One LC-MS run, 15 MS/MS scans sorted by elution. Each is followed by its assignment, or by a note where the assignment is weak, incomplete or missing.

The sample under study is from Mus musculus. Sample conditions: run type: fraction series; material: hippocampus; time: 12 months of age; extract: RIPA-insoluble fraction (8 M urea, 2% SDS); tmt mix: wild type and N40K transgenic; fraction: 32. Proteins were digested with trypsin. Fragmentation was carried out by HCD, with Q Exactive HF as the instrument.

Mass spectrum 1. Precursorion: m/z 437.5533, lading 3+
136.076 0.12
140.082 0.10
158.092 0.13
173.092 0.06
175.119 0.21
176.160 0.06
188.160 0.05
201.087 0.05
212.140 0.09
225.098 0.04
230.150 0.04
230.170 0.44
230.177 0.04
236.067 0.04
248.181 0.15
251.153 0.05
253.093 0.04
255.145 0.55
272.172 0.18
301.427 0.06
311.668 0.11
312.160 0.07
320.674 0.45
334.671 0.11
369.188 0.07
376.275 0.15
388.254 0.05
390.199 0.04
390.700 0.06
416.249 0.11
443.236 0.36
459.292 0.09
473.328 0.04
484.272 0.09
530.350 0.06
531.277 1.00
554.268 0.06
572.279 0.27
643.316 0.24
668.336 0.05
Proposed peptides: {"[TMT6plex]-WDHAEGNPR": 0.99}
Monoisotopic mass: 1309.6366 Da
Bonds covered: 7 of 8
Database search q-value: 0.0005
Protein match: Collagen alpha-1(XII) chain (Col12a1, Q60847)
Neutral mass: 1309.638 Da
Assigned peaks:
ion	m/z
y1-NH3	158.092
int. AE-CO	173.092
y1	175.119
int. AE	201.087
int. DH-CO	225.098
whole tag	230.170
int. DH	253.093
y2-NH3	255.145
y2	272.172
b3++	334.671
y3-NH3	369.188
a1	388.254
b1	416.249
y4	443.236
b2	531.277
y5-H2O	554.268
y5	572.279
y6	643.316
b3	668.336

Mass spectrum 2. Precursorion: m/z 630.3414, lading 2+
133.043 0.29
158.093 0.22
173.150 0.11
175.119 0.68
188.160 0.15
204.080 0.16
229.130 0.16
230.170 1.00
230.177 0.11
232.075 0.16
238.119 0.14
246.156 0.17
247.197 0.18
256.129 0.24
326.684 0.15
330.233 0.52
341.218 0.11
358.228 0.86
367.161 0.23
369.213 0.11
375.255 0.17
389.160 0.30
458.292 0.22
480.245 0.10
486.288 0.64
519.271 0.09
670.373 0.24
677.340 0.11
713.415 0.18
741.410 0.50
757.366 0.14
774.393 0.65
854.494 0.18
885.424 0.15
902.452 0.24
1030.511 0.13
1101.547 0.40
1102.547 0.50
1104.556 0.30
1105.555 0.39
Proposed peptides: {"[TMT6plex]-QQPSALC[Carbamidomethyl]AR": 0.99}
Monoisotopic mass: 1258.6655 Da
Bonds covered: 8 of 8
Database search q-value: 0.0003
Protein match: Centriole, cilia and spindle-associated protein (Ccsap, Q8QZT2)
Neutral mass: 1258.668 Da
Assigned peaks:
ion	m/z
imm C(cam)	133.043
y1-NH3	158.093
y1	175.119
int. C[Carbamidomethyl]A-CO	204.080
y2-NH3	229.130
whole tag	230.170
int. C[Carbamidomethyl]A	232.075
int. PSA-H2O	238.119
y2	246.156
int. PSA	256.129
a1	330.233
b1	358.228
int. PSAL	369.213
y3-NH3	389.160
a2	458.292
b2	486.288
y4	519.271
b4	670.373
y6	677.340
a5	713.415
b5	741.410
y7-NH3	757.366
y7	774.393
b6	854.494
y8-NH3	885.424
y8	902.452

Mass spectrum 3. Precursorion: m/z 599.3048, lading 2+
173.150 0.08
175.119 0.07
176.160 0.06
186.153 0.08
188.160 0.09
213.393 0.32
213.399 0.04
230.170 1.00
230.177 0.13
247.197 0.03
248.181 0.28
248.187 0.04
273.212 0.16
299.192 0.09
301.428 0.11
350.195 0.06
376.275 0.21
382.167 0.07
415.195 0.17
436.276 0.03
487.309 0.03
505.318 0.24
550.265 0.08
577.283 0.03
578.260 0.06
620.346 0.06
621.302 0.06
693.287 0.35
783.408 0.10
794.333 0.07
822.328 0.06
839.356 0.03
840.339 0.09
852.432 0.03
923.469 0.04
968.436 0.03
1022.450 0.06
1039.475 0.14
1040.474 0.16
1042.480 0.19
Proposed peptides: no peptide assigned
Neutral mass: 1196.595 Da

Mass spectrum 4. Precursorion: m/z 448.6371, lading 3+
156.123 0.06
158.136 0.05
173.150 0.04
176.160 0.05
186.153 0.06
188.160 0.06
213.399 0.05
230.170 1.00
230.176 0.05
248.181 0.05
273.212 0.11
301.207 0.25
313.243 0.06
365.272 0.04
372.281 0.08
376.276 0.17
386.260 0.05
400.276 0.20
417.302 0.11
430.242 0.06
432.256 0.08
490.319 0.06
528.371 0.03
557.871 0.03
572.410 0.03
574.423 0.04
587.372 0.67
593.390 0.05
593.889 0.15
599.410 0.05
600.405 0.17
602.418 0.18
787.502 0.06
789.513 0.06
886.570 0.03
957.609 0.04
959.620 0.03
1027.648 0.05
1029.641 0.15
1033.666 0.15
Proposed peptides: no peptide assigned
Neutral mass: 1342.889 Da

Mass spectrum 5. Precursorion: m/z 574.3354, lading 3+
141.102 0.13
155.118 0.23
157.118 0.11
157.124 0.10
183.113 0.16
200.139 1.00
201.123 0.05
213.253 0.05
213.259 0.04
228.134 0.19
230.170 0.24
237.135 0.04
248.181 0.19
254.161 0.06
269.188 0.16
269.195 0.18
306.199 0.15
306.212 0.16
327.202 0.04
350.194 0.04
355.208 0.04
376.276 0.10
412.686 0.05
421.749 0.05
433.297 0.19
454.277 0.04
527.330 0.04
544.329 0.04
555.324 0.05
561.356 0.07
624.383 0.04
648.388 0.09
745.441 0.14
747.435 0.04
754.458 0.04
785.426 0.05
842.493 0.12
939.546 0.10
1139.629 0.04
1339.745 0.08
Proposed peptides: {"[Acetyl]-AGPRPVVLSGPSGAGK[TMT6plex]": 0.85}
Monoisotopic mass: 1719.9835 Da
Bonds covered: 5 of 15
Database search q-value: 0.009
Protein match: Guanylate kinase (Guk1, Q64520)
Neutral mass: 1719.984 Da
Assigned peaks:
ion	m/z
whole tag	230.170
y1	376.276
y2	433.297
y4-NH3	544.329
y4	561.356
y5	648.388
y6	745.441

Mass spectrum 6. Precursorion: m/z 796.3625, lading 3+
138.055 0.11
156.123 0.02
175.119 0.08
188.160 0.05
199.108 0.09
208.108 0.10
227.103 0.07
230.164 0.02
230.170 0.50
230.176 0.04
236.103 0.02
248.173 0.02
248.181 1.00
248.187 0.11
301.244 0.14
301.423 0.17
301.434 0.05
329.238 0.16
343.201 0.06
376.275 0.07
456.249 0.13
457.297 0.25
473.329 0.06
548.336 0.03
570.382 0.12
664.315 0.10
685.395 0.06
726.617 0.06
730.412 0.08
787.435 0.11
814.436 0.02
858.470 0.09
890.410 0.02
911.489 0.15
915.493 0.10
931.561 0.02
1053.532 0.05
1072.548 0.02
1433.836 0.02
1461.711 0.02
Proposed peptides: no peptide assigned
Neutral mass: 2386.066 Da

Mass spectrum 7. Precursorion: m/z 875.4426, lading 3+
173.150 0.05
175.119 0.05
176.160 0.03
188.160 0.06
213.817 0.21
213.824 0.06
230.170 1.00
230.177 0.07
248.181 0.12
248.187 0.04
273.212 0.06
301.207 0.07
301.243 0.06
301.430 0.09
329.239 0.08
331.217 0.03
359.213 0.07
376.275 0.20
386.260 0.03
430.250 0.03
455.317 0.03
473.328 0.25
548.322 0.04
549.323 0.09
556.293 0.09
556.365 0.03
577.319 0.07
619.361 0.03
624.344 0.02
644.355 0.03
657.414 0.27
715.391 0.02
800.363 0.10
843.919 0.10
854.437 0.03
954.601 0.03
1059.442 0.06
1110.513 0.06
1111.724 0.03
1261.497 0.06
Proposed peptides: {"[TMT6plex]-AM[Oxidation]GDEDSGDSDTSPK[TMT6plex]PSPK[TMT6plex]": 0.90}
Monoisotopic mass: 2623.2892 Da
Bonds covered: 5 of 18
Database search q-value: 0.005
Protein match: Disks large-associated protein 1 (Dlgap1, Q9D415)
Neutral mass: 2623.306 Da
Assigned peaks:
ion	m/z
whole tag	230.170
a1	273.212
b1	301.207
y1	376.275
y2-H2O	455.317
y2	473.328
b4-CH4SO	556.293
y6++	556.365
y4	657.414
b6-CH4SO	800.363
b9-CH4SO	1059.442
y6	1111.724
b11-CH4SO	1261.497

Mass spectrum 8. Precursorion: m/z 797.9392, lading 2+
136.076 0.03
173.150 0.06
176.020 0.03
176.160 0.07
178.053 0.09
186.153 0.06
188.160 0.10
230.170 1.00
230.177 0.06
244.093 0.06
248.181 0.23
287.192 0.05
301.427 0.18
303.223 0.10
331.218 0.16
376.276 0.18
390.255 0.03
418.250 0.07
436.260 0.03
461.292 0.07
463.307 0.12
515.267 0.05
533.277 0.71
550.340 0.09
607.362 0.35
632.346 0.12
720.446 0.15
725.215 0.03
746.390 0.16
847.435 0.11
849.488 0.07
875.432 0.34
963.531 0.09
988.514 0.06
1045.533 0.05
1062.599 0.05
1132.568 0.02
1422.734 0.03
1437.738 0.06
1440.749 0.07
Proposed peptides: {"[TMT6plex]-TSDVNEIGSSK[TMT6plex]": 0.99}
Monoisotopic mass: 1593.8616 Da
Bonds covered: 10 of 10
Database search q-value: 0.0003
Protein match: Aftiphilin (Aftph, Q80WT5)
Neutral mass: 1593.864 Da
Assigned peaks:
ion	m/z
whole tag	230.170
int. NE	244.093
a1	303.223
b1	331.218
y1	376.276
a2	390.255
b2	418.250
y2	463.307
b3-H2O	515.267
b3	533.277
y3	550.340
y4	607.362
b4	632.346
y5	720.446
b5	746.390
a6	847.435
y6	849.488
b6	875.432
y7	963.531
b7	988.514
b8	1045.533
y8	1062.599
b9	1132.568

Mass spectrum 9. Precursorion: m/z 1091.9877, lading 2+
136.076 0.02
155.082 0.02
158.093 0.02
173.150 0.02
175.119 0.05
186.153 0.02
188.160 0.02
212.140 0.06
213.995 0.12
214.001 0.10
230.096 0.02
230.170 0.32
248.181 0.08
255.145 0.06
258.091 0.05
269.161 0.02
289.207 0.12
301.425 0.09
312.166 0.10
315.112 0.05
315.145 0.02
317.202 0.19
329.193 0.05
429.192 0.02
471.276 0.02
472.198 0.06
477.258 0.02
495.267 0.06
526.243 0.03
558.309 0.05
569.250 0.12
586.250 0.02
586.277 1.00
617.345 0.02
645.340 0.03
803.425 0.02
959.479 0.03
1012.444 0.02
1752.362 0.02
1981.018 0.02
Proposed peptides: {"[TMT6plex]-SPGSSWQEYGSSDPC[Carbamidomethyl]GPR": 0.90}
Monoisotopic mass: 2181.9588 Da
Bonds covered: 8 of 17
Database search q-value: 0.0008
Protein match: Proline-rich coiled-coil 2B (Prrc2b, F8WHT3)
Neutral mass: 2181.961 Da
Assigned peaks:
ion	m/z
imm Y	136.076
int. PG	155.082
y1-NH3	158.093
y1	175.119
int. PC[Carbamidomethyl]-CO	230.096
whole tag	230.170
y2-NH3	255.145
int. PC[Carbamidomethyl]	258.091
a1	289.207
y3-NH3	312.166
int. PC[Carbamidomethyl]G	315.112
int. WQ	315.145
b1	317.202
y3	329.193
b3	471.276
y4-NH3	472.198
b4	558.309
y5-NH3	569.250
y5	586.277
a5	617.345
b5	645.340
b7	959.479

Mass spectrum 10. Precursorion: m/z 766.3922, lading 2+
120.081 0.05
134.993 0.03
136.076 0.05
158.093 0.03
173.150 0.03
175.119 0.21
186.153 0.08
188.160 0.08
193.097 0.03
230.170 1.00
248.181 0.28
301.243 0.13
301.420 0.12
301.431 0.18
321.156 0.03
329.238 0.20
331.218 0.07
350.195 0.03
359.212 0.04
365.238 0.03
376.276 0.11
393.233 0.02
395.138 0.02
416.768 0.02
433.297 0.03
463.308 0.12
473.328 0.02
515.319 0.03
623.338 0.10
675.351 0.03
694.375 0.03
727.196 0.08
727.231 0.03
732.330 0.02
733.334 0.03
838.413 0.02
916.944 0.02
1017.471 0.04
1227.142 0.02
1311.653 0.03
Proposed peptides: {"[TMT6plex]-VWC[Carbamidomethyl]YAC[Carbamidomethyl]SK[TMT6plex]": 0.99}
Monoisotopic mass: 1530.7729 Da
Bonds covered: 7 of 7
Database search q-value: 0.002
Neutral mass: 1530.770 Da
Assigned peaks:
ion	m/z
imm Y	136.076
whole tag	230.170
a1	301.243
b1	329.238
y1	376.276
int. C[Carbamidomethyl]YA	395.138
y2	463.308
b2	515.319
y3	623.338
b3	675.351
y4	694.375
b4	838.413
y6	1017.471

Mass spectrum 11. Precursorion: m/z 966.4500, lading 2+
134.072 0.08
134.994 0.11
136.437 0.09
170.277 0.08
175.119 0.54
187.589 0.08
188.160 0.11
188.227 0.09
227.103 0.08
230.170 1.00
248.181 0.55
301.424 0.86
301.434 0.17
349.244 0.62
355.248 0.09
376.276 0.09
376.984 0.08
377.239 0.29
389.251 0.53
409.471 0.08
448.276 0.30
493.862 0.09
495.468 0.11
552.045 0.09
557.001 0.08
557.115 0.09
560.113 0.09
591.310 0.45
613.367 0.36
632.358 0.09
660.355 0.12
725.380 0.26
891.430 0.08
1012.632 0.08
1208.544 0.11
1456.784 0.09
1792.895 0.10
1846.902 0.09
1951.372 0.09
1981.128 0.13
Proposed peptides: {"[TMT6plex]-FAM[Oxidation]EPEEFDSDTLR": 0.80}
Neutral mass: 1930.885 Da
Assigned peaks:
ion	m/z
y1	175.119
whole tag	230.170
a1	349.244
b1	377.239
y3	389.251
b2	448.276
y5	591.310
b4-CH4SO	660.355
y10	1208.544

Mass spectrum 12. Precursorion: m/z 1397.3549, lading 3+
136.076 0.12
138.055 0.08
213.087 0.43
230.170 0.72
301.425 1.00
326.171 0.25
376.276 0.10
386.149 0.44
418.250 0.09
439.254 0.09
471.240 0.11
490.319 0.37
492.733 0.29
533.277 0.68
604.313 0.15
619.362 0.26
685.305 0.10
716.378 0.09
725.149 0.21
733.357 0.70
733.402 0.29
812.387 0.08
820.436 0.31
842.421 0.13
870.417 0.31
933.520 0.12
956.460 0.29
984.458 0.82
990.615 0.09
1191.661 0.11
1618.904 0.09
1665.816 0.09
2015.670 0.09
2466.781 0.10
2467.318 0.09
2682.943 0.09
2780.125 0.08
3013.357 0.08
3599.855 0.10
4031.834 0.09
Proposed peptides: {"[TMT6plex]-STDAEHNPC[Carbamidomethyl]GAIVTGYSDQQPDIISNGSILSNENK[TMT6plex]": 0.90}
Monoisotopic mass: 4189.0275 Da
Bonds covered: 13 of 34
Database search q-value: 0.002
Protein match: MKIAA1400 protein (Pcdh10, Q80TE2)
Neutral mass: 4189.043 Da
Assigned peaks:
ion	m/z
imm Y	136.076
int. PD	213.087
whole tag	230.170
int. PDI	326.171
y1	376.276
int. PC[Carbamidomethyl]GA	386.149
b2	418.250
int. PDII	439.254
y2	490.319
b7++	492.733
b3	533.277
b4	604.313
y3	619.362
b11++	685.305
y4-NH3	716.378
b5	733.357
y4	733.402
y5	820.436
a6	842.421
b6	870.417
y6	933.520
a7	956.460
b7	984.458

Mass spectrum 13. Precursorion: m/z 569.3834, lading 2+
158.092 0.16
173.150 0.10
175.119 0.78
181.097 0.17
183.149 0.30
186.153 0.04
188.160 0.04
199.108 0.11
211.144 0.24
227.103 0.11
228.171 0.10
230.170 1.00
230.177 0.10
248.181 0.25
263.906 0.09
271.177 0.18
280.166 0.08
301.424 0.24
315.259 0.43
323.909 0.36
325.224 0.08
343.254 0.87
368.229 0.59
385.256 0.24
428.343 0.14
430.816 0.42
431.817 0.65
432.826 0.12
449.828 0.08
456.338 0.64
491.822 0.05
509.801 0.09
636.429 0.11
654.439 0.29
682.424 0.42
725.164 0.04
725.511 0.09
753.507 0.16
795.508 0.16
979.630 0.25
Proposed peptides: {"[TMT6plex]-LIPTVPLR": 0.80}
Neutral mass: 1136.752 Da
Assigned peaks:
ion	m/z
y1-NH3	158.092
y1	175.119
int. PT-H2O	181.097
int. IP-CO	183.149
int. PT	199.108
int. IP	211.144
whole tag	230.170
y2-NH3	271.177
a1	315.259
b1	343.254
y3-NH3	368.229
y3	385.256
a2	428.343
b2	456.338
b4-H2O	636.429
b4	654.439
y6	682.424
a5	725.511
b5	753.507
y7	795.508

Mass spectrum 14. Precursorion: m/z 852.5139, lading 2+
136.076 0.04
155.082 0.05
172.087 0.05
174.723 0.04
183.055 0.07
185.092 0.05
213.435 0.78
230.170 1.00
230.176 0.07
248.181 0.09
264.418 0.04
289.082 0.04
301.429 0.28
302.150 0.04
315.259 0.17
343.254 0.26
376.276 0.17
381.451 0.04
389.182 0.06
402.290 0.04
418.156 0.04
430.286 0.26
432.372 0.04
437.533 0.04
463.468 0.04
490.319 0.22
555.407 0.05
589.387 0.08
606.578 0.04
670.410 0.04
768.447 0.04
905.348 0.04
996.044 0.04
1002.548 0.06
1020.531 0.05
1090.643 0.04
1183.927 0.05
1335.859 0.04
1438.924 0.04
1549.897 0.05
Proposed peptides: {"[TMT6plex]-LSPSPGFSLVNK[TMT6plex]": 0.95}
Monoisotopic mass: 1703.0024 Da
Bonds covered: 8 of 11
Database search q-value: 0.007
Protein match: Protocadherin gamma B5 (Pcdhgb5, Q91XX5)
Neutral mass: 1703.013 Da
Assigned peaks:
ion	m/z
whole tag	230.170
int. PGF	302.150
a1	315.259
b1	343.254
y1	376.276
int. SPGF	389.182
a2	402.290
b2	430.286
y2	490.319
y3	589.387
b6	768.447
b8	1002.548
y8	1090.643

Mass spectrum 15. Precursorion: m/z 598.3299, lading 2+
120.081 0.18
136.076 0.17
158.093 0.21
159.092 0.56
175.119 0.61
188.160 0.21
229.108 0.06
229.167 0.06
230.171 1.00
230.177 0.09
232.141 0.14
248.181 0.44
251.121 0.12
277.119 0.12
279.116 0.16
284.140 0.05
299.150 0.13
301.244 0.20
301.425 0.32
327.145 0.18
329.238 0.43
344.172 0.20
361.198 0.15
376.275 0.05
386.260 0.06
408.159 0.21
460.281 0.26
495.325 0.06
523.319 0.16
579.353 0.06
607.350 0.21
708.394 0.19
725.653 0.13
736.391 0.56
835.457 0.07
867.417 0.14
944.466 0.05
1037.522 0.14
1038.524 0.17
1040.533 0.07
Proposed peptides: {"[TMT6plex]-VMFEVWR": 0.99}
Monoisotopic mass: 1194.6422 Da
Bonds covered: 6 of 6
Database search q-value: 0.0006
Protein match: Nuclear cap-binding protein subunit 1 (Ncbp1, Q3UYV9)
Neutral mass: 1194.645 Da
Assigned peaks:
ion	m/z
imm F	120.081
y1-NH3	158.093
imm W	159.092
y1	175.119
whole tag	230.171
int. MF-CO	251.121
int. FE	277.119
int. MF	279.116
a1	301.244
b1	329.238
y2-NH3	344.172
y2	361.198
int. MFE	408.159
b2	460.281
a3	579.353
b3	607.350
a4	708.394
b4	736.391
b5	835.457
y6	867.417